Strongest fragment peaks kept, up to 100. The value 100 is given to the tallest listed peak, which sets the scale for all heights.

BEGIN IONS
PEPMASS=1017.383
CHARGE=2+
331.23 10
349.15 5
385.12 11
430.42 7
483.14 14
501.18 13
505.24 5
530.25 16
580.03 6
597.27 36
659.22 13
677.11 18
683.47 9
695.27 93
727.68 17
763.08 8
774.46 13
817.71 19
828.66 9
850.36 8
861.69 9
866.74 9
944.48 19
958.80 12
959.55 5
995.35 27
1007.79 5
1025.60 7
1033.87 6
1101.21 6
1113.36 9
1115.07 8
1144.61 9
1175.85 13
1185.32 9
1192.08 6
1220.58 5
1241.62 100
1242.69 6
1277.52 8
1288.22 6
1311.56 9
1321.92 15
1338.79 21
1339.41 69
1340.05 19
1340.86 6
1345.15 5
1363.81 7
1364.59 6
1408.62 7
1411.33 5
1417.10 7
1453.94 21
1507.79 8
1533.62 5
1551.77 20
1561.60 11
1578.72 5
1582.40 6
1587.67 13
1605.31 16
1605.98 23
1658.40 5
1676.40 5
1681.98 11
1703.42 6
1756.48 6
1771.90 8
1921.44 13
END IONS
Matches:
1) DGET[Phospho]PDPGS[Phospho]DEDSAAVALK [98%]
Modifications: phosphorylation on T4 and phosphorylation on S9
Theoretical neutral mass: 2032.7552 Da
Cleavages seen: 10 of 18
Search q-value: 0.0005
Precursor neutral mass: 2032.751 Da
Explained peaks: y3 (331.23), y4 (430.42), y5 (501.18), y7 (659.22), y8 (774.46), y11 (1185.32), y13 (1339.41), y15 (1551.77), y16^2 (866.74), b4 (483.14), b5 (580.03), b6 (695.27), b16 (1703.42), y12-H3PO4 (1144.61), y13-H3PO4 (1241.62), b4-H3PO4 (385.12), b6-H3PO4 (597.27), b6-H2O (677.11), b10-H2O (1113.36), b12-H3PO4 (1277.52), b17-H3PO4 (1676.40), b17-H2O (1756.48), y15-H3PO4^2 or y14^2 (727.68)

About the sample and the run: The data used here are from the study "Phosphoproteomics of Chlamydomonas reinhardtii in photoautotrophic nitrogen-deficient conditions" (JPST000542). Protease for the digest: trypsin. Instrument | LTQ Orbitrap. Fragments were measured at unit resolution, so match them within 0.5 m/z.